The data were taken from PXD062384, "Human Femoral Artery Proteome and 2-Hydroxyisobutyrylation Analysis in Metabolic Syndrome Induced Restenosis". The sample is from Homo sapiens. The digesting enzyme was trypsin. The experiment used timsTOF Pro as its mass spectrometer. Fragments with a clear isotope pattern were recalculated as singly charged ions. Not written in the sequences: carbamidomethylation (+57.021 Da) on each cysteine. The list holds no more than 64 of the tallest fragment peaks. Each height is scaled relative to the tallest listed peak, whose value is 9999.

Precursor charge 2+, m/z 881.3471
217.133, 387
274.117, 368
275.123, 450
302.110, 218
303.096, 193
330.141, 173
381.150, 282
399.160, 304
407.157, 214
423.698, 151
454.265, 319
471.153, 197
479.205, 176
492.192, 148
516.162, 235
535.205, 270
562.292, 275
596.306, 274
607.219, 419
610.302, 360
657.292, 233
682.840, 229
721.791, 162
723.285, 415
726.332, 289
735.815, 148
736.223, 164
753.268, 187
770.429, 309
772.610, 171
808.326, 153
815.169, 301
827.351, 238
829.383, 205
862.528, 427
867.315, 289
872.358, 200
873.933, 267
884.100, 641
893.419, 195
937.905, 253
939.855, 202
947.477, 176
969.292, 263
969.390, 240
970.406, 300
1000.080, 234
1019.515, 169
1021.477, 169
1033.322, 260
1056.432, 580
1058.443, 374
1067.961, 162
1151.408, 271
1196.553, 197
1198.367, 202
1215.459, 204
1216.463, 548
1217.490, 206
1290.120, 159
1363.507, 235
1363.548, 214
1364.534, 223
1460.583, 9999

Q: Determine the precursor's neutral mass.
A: Take the m/z, subtract 1.00728, multiply what remains by 2, and you get 1760.680 Da.

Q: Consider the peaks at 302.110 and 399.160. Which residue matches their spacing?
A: Subtraction gives 97.050, which matches the residue mass of proline (P) (97.053).

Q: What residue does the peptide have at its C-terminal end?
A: That is lysine (K).

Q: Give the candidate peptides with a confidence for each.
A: DWPFCSDEDWNYK (very high)

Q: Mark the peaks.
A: a2 274.117 | b2 302.110 | b3-H2O 381.150 | b3 399.160 | internal-PFCS 492.192 | internal-PFCSD 607.219 | y4 610.302 | y11-H2O++ 721.791 | precursor-H2O++ 872.358 | y7 969.390 | y8 1056.432 | y9 1216.463 | y10 1363.507 | y11 1460.583

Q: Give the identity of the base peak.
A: m/z 1460.583 is due to y11, that is, the last 11 residues (PFCSDEDWNYK), charge 1+.